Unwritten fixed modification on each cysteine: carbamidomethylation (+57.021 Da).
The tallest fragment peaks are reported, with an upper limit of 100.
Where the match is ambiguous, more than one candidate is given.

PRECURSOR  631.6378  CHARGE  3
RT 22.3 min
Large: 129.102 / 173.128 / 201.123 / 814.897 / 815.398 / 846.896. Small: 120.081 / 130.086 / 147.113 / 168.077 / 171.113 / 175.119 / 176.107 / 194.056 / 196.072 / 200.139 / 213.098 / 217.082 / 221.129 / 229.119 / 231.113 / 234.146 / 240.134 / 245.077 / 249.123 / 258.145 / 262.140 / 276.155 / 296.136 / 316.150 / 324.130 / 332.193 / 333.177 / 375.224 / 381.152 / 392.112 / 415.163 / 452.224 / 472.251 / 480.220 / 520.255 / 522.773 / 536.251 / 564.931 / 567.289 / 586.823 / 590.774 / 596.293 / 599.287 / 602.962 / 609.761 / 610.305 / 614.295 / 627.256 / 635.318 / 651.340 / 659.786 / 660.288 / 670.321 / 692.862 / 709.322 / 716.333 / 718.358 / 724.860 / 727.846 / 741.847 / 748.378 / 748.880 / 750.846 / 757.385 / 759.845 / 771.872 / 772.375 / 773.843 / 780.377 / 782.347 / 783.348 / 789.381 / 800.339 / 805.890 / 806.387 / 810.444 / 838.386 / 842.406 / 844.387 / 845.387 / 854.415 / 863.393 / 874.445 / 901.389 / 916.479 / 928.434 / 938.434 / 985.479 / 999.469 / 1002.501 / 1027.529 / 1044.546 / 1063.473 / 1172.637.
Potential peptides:
1) SLDEM[Oxidation]EKQQREQVEK (confidence 0.99)
PTMs: oxidation on M5; Formula: C76H129N23O31S; Precursor error: -1.6 ppm; Intensity explained: 55%; From protein: Splicing factor, proline- and glutamine-rich (SFPQ, P23246); Residues: 496-510; Residues the ladder does not order: S1-L2, Q9-Q12
Peaks accounted for: 129.102 = y1-H2O; 130.086 = y1-NH3; 147.113 = y1; 173.128 = a2; 201.123 = b2; 258.145 = y2-H2O; 276.155 = y2; 316.150 = b3; 375.224 = y3; 392.112 = DEM[Oxidation] internal; 522.773 = y8^2; 564.931 = y13^3; 586.823 = y9^2; 610.305 = precursor-CH4SO^3; 651.340 = y10^2; 692.862 = y11-CH4SO^2; 724.860 = y11^2; 750.846 = b12-H2O^2; 757.385 = y12-CH4SO^2; 759.845 = b12^2; 780.377 = y12-H2O^2; 789.381 = y12^2; 814.897 = y13-CH4SO^2; 815.398 = y13-CH4SO^2 M+1; 838.386 = y13-NH3^2; 846.896 = y13^2; 916.479 = y7; 1044.546 = y8; 1172.637 = y9

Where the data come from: Sample source (organism): Homo sapiens. The sample: clinical group: histologically normal; time: fetal; material: gut; extract: basic reversed-phase peptide fractionation; method: basic reversed-phase fractionation, LTQ Orbitrap Elite; fraction: 11. Proteolysis: trypsin. Precursors were fragmented using HCD.